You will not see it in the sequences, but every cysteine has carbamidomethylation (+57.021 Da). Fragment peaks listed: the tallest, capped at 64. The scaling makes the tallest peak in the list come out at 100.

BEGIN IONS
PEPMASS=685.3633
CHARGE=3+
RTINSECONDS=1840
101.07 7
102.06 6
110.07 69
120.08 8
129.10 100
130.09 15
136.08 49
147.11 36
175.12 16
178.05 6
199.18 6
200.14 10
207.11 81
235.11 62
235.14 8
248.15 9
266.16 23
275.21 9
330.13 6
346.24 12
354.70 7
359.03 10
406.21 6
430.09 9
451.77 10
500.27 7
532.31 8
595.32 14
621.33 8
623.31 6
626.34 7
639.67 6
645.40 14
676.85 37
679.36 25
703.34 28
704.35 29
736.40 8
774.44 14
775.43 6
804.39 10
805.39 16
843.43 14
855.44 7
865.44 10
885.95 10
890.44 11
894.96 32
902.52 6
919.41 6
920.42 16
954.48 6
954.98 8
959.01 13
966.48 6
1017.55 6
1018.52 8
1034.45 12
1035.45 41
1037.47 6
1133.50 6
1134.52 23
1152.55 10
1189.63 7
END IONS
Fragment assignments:
  147.11 y1 +K
  275.21 y2 +K
  346.24 y3 +A
  532.31 y5 +GE
  645.40 y6 +L
  774.44 y7 +E
  902.52 y8 +K
  451.77 y8²⁺
  1017.55 y9 +D
  1189.63 y11 +TA
  595.32 y11²⁺
  894.96 y16²⁺
  959.01 y17²⁺ +K
  266.16 b2 +HK
  623.31 b5 +EEV
  736.40 b6 +L
  865.44 b7 +E
  966.48 b8 +T
  1152.55 b10 +AD
  890.44 b16²⁺
  954.48 b17²⁺ +K
  129.10 y1-H2O
  130.09 y1-NH3
  500.27 y9-H2O²⁺
  885.95 y16-H2O²⁺
  248.15 b2-H2O
  679.36 p-H2O³⁺
  102.06 immonium E
  110.07 immonium H
  954.98 b17²⁺ iso1
Candidate: HKEEVLETADKELGEAKK, 0.99
Mods: none; Elemental formula: C88H148N24O32; Calculated mass: 2053.0691 Da; Mass error: -0.5 ppm; Matched intensity: 47%; Protein's organism: Homo sapiens; Observed mass: 2053.068 Da

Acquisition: Biological source: Homo sapiens. Recorded for this sample: material: ejaculated spermatozoa. Proteolysis was carried out with trypsin. Fragmented by HCD.